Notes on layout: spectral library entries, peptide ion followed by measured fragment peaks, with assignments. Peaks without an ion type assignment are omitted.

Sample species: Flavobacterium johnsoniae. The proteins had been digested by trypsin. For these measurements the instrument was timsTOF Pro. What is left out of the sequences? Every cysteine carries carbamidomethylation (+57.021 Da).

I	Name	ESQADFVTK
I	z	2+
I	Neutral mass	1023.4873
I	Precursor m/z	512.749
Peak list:
248.1593 : 9 "y(2)"
315.1281 : 9 "internal-QAD"
327.1291 : 64 "b(3)-H2O"
347.2285 : 18 "y(3)"
395.7087 : 27 "y(7)-H2O^2+"
398.1695 : 6 "b(4)-H2O"
433.2094 : 11 "internal-ADFV"
494.2994 : 26 "y(4)"
609.3251 : 92 "y(5)"
660.2583 : 10 "b(6)-H2O"
661.2474 : 11 "b(6)-NH3"
678.2787 : 9 "b(6)"
680.3584 : 100 "y(6)"
791.3961 : 28 "y(7)-NH3"
808.4135 : 17 "y(7)"
860.3713 : 7 "b(8)-H2O"
878.4262 : 5 "y(8)-NH3"
895.4517 : 11 "y(8)"
Confidence: 99%

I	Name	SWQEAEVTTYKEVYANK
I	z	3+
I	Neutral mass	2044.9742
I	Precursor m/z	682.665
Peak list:
244.1297 : 2 "y(2)-NH3"
246.1227 : 32 "a(2)"
261.1564 : 4 "y(2)"
274.1185 : 23 "b(2)"
332.1939 : 8 "y(3)"
402.1759 : 11 "b(3)"
458.1911 : 3 "internal-QEAE"
495.2580 : 5 "y(4)"
531.2291 : 5 "b(4)"
558.2932 : 3 "y(9)^2+"
608.8155 : 7 "y(10)^2+"
676.9973 : 6 "precursor-NH3^3+"
713.8747 : 2 "y(12)-H2O^2+"
714.3622 : 3 "y(12)-NH3^2+"
722.8690 : 6 "y(12)^2+"
758.3925 : 16 "y(13)^2+"
813.9045 : 2 "y(14)-H2O^2+"
814.4078 : 5 "y(14)-NH3^2+"
851.4736 : 3 "y(7)"
979.9677 : 2 "y(16)^2+"
1216.6356 : 5 "y(10)"
1315.6846 : 3 "y(11)"
1444.7255 : 19 "y(12)"
1497.7548 : 5 "y(13)-H2O"
1644.8083 : 57 "y(14)"
1754.8622 : 18 "y(15)-H2O"
1755.8445 : 47 "y(15)-NH3"
1772.8684 : 100 "y(15)"
Confidence: 99%

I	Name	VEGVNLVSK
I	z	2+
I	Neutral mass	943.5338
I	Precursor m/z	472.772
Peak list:
234.1467 : 4 "y(2)"
271.1395 : 11 "internal-GVN"
286.1397 : 5 "b(3)"
333.2131 : 18 "y(3)"
384.2234 : 12 "internal-GVNL"
446.2962 : 27 "y(4)"
560.3401 : 23 "y(5)"
595.3112 : 3 "b(6)-NH3"
612.3304 : 3 "b(6)"
659.4092 : 9 "y(6)"
699.4073 : 3 "y(7)-NH3"
716.4290 : 100 "y(7)"
845.4686 : 77 "y(8)"
Confidence: 99%

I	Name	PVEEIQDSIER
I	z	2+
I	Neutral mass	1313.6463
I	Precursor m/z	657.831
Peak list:
298.1787 : 1 "a(3)"
326.1721 : 1 "b(3)"
437.2077 : 1 "b(4)-H2O"
455.2146 : 12 "b(4)"
504.2783 : 11 "y(4)"
568.2997 : 10 "b(5)"
609.2974 : 1 "y(10)^2+"
619.3048 : 11 "y(5)"
648.8218 : 1 "precursor-H2O^2+"
649.3222 : 7 "precursor-NH3^2+"
730.3359 : 2 "y(6)-NH3"
747.3589 : 20 "y(6)"
860.4421 : 13 "y(7)"
989.4939 : 17 "y(8)"
1100.5104 : 2 "y(9)-H2O"
1118.5342 : 30 "y(9)"
1217.6002 : 8 "y(10)"
1314.6536 : 100 "precursor"
Confidence: 99%

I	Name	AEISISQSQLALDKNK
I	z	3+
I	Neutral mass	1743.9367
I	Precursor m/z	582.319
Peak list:
261.1518 : 6 "y(2)"
383.1936 : 4 "b(4)-H2O"
389.2495 : 23 "y(3)"
431.1892 : 5 "internal-SQSQ"
471.2565 : 7 "internal-LDKN"
496.2710 : 10 "b(5)-H2O"
504.2696 : 10 "y(4)"
514.2867 : 5 "b(5)"
572.8214 : 9 "y(10)^2+"
688.4021 : 7 "y(6)"
716.3970 : 78 "y(13)^2+"
764.4092 : 6 "y(14)-NH3^2+"
772.9352 : 55 "y(14)^2+"
801.4856 : 8 "y(7)"
999.5485 : 8 "y(9)-NH3"
1016.5709 : 16 "y(9)"
1231.6595 : 92 "y(11)"
1344.7523 : 59 "y(12)"
1544.8698 : 100 "y(14)"
Confidence: 99%